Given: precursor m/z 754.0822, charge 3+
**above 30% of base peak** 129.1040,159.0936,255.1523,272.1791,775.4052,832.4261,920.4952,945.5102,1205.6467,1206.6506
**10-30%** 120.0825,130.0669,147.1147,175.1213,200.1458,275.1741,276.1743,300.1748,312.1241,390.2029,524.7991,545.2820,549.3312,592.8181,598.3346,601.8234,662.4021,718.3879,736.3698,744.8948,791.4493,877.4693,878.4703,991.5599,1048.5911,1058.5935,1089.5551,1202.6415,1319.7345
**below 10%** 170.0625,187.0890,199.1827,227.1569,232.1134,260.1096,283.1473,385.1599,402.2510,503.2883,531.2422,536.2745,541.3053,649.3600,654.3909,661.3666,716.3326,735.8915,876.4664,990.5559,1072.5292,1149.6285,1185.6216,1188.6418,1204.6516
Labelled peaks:
| m/z | ion |
|---|---|
| 147.1147 | y1 |
| 275.1741 | y3 |
| 390.2029 | y4 |
| 503.2883 | y5 |
| 661.3666 | y7 |
| 718.3879 | y8 |
| 775.4052 | y9 |
| 832.4261 | y10 |
| 945.5102 | y11 |
| 1058.5935 | y12 |
| 260.1096 | b2 |
| 1089.5551 | b10 |
| 545.2820 | b10(2+) |
| 1202.6415 | b11 |
| 601.8234 | b11(2+) |
| 129.1040 | y1-18 |
| 187.0890 | y4-17(2+) |
| 385.1599 | b4-17 |
| 531.2422 | b5-18 |
| 1072.5292 | b10-17 |
| 536.2745 | b10-18(2+) |
| 1185.6216 | b11-17 |
| 592.8181 | b11-18(2+) |
| 649.3600 | b12-18(2+) |
| 232.1134 | a2 |
| 120.0825 | imm. F |
Sequences that fit:
  QMAAFKPDTVILLGGGSALDAGK - good
Modifications: none; Elemental formula: C100H166N26O31S; Calculated monoisotopic mass: 2259.1933 Da; Precursor error: +13.9 ppm; Intensity explained: 38%; Bonds covered: 12 of 22; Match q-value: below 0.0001; Source protein: Aldehyde-alcohol dehydrogenase (adhE, A0AB35G039); Residues: 554-576; Measured neutral mass: 2259.225 Da

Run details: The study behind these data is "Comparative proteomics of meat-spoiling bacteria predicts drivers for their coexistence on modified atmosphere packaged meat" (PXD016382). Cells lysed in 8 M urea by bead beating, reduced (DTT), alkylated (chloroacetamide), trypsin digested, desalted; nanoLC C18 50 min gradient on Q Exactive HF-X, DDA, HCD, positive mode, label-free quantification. The sample: material: bacterial cells; medium: meat simulation medium; time: exponential growth phase. Enzyme used for proteolysis: trypsin. Which instrument and fragmentation? Q Exactive HF-X and HCD.